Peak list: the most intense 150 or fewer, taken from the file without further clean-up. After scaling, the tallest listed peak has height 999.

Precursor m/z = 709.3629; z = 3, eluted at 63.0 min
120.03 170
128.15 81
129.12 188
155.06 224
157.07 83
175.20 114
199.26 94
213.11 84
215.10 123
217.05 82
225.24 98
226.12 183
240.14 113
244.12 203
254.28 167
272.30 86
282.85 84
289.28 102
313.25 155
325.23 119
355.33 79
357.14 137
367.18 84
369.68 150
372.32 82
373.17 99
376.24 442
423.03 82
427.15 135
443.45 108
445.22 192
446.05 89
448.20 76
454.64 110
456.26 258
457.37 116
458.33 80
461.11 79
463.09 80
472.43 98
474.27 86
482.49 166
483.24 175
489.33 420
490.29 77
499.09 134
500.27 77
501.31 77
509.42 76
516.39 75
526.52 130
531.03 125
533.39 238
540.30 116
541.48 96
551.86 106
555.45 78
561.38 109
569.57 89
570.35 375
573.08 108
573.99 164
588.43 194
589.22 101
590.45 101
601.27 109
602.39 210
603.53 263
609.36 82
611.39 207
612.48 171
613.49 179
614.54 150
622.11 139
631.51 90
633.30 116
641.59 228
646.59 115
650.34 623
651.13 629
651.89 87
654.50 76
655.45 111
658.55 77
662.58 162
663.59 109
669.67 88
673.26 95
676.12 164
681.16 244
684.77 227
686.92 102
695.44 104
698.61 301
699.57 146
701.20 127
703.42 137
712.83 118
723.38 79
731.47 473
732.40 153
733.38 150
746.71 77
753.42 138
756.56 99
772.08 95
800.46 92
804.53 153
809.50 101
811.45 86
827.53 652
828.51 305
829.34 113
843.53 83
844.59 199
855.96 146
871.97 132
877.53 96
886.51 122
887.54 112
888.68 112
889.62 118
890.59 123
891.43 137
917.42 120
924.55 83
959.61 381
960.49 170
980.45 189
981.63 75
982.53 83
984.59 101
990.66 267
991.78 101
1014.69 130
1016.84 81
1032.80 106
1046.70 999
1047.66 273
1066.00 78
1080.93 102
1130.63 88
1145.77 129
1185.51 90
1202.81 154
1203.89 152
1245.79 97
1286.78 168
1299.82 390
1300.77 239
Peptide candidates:
#1 SEKDGAPAAPGVSDIELISNR (prob. 0.99)
Elemental formula: C89H148N26O34
Monoisotopic mass: 2125.0651 Da
Error: +0.8 ppm
Share of listed intensity explained: 32%
Species: Toxoplasma gondii
Measured neutral mass: 2125.067 Da
Assigned peaks: y1 = 175.20, y2 = 289.28, y3 = 376.24, b10^2 = 463.09, y4 = 489.33, y4 13C = 490.29, b6-H2O = 570.35, b6 = 588.43, y5 = 602.39, y12^2 = 650.34, b15^2 = 698.61, y6 = 731.47, y6 13C = 732.40, b9 = 827.53, b9 13C = 828.51, y7 = 844.59, b10 = 924.55, y8 = 959.61, y8 13C = 960.49, y9 = 1046.70, y9 13C = 1047.66, y10 = 1145.77, y12 = 1299.82, y12 13C = 1300.77

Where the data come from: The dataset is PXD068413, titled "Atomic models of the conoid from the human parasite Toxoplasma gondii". Taxonomy: Toxoplasma gondii. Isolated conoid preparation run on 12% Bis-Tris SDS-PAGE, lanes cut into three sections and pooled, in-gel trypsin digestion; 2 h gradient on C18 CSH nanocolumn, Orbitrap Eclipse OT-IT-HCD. The enzyme used for digestion was trypsin. Data were collected on Orbitrap Eclipse. Fragment masses are of low resolution, good to about 0.5 m/z.